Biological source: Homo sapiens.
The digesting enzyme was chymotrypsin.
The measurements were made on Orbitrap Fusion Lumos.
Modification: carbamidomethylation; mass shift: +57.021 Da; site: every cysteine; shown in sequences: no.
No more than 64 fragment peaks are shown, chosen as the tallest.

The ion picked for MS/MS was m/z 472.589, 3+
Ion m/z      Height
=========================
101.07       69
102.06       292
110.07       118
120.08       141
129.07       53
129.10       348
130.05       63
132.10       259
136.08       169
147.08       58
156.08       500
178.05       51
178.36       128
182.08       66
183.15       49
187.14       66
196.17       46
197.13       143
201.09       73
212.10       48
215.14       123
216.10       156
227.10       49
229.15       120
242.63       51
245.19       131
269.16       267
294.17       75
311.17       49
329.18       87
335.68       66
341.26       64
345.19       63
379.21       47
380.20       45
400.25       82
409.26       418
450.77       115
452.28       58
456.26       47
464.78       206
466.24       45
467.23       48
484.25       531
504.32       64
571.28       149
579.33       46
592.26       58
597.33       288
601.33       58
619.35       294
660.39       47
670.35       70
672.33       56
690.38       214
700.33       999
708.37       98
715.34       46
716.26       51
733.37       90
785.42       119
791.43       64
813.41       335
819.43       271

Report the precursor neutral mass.
1414.745 Da, the result of (m/z minus 1.00728) times 3.

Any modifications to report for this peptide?
Negative.

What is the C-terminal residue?
It is histidine (H).

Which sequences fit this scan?
KVLYDAEISQIH
Match confidence: near certain

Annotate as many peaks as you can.
101.07 is immonium Q | 102.06 is immonium E | 110.07 is immonium H | 136.08 is immonium Y | 156.08 is y1 | 242.63 is y4^2 | 269.16 is y2 | 311.17 is ISQ-H2O internal | 329.18 is ISQ internal | 341.26 is b3 | 379.21 is y3-H2O | 380.20 is y3-NH3 | 466.24 is y4-H2O | 467.23 is y4-NH3 | 484.25 is y4 | 504.32 is b4 | 579.33 is y5-H2O | 597.33 is y5 | 601.33 is b5-H2O | 619.35 is b5 | 690.38 is b6 | 708.37 is y6-H2O | 791.43 is a7 | 819.43 is b7

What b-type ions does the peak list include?
b3, b4, b5, b6 and b7.

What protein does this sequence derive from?
Keratin, type II cytoskeletal 2 epidermal (KRT2, P35908), residues 314 to 325.

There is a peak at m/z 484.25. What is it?
You are looking at y4 at m/z 484.25, which corresponds to the last 4 residues (SQIH), charge 1+.

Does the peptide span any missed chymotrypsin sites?
2 in total, after L3 and Y4.